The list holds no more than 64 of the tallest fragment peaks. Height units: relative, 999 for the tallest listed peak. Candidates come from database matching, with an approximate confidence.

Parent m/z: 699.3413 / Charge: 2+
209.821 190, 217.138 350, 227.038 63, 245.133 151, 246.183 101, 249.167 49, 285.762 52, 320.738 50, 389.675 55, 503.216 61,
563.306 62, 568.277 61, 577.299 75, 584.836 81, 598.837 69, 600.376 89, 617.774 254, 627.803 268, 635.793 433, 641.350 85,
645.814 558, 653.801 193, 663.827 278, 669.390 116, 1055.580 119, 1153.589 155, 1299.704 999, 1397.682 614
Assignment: MLEEKS(ph)PEKVK, firm
Chemical formula: C57H101N14O22PS; Precursor mass error: +0.5 ppm; Backbone bonds with an ion: 4 of 10; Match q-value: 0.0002; Stretches of unproven order: M1-L2, K5-S6, P7-K9, V10-K11
Fragment annotation: 246.18 (y(2) +VK); 600.38 (y(5) +PEK); 245.13 (b(2) +ML); 503.22 (b(4) +EE); 669.39 (y(6)-H3PO4); 1055.58 (y(9)-H3PO4); 568.28 (y(9)-H2O(2+)); 584.84 (y(10)-H3PO4(2+)); 1153.59 (b(10)-H3PO4); 577.30 (b(10)-H3PO4(2+)); 617.77 (b(10)-NH3(2+)); 217.14 (a(2)); 1397.68 (parent)

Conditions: The biological source of the sample is Homo sapiens. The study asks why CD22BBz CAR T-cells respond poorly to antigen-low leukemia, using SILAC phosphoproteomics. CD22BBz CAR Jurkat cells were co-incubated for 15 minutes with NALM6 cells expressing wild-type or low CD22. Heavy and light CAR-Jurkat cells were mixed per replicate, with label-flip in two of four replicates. The protein sample was treated with trypsin for digestion. MS used: Q Exactive HF-X. The software merged each recognised isotope cluster into one peak at charge 1.